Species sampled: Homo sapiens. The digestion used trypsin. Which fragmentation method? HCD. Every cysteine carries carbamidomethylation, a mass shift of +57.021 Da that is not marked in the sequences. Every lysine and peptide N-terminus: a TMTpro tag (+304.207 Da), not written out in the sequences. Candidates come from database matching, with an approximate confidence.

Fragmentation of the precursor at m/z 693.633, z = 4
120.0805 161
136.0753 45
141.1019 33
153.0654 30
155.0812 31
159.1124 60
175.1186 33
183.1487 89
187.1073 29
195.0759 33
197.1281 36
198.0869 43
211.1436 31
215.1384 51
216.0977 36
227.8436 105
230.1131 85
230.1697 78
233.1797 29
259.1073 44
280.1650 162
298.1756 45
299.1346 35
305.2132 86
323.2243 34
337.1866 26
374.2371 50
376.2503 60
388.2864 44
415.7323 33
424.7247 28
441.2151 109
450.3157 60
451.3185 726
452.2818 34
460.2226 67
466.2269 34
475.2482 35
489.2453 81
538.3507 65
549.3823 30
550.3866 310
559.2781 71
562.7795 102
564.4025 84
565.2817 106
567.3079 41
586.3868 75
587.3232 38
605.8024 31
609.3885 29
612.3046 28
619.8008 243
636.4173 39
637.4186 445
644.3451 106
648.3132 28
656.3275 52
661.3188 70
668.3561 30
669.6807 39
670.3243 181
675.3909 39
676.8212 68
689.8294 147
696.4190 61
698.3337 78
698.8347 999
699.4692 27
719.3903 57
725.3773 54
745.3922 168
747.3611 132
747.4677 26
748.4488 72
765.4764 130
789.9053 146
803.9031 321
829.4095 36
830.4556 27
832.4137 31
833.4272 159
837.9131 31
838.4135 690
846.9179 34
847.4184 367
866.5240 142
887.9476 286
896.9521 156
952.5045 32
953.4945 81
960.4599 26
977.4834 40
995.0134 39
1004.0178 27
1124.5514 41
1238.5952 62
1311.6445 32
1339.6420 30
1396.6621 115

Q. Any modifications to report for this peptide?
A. No modifications to list.

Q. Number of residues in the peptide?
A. It contains 19 residues.

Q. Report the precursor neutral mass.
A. Evaluating 4 × (m/z − 1.00728) gives 2770.503 Da.

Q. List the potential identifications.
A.
1. REEEEFNTGPLSVLTQSVK (99%)

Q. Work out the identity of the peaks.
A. 451.3185 y1, 550.3866 y2, 637.4186 y3, 765.4764 y4, 866.5240 y5, 424.7247 b4++, 977.4834 b5, 489.2453 b5++, 1124.5514 b6, 562.7795 b6++, 1238.5952 b7, 619.8008 b7++, 1339.6420 b8, 670.3243 b8++, 1396.6621 b9, 698.8347 b9++, 747.3611 b10++, 803.9031 b11++, 847.4184 b12++, 896.9521 b13++, 953.4945 b14++, 1004.0178 b15++, 747.4677 y4-H2O, 748.4488 y4-NH3, 374.2371 y4-H2O++, 960.4599 b5-NH3, 661.3188 b8-H2O++, 689.8294 b9-H2O++, 838.4135 b12-H2O++, 887.9476 b13-H2O++, 995.0134 b15-H2O++, 1311.6445 a8, 155.0812 int GP, 159.1124 int SV-CO, 183.1487 int PL-CO, 187.1073 int SV, 197.1281 int LT-H2O, 198.0869 int NT-H2O, 211.1436 int PL, 215.1384 int LT, 216.0977 int NT, 230.1131 int TQ, 280.1650 int PLS-H2O, 298.1756 int PLS, 120.0805 immonium F, 305.2132 cleaved tag
Apparently also in the isolation window: LGEDNINVVEGNEQFISASK [z=4] - 538.3507 y2, 609.3885 y3, 696.4190 y4, 719.3903 b4, 833.4272 b5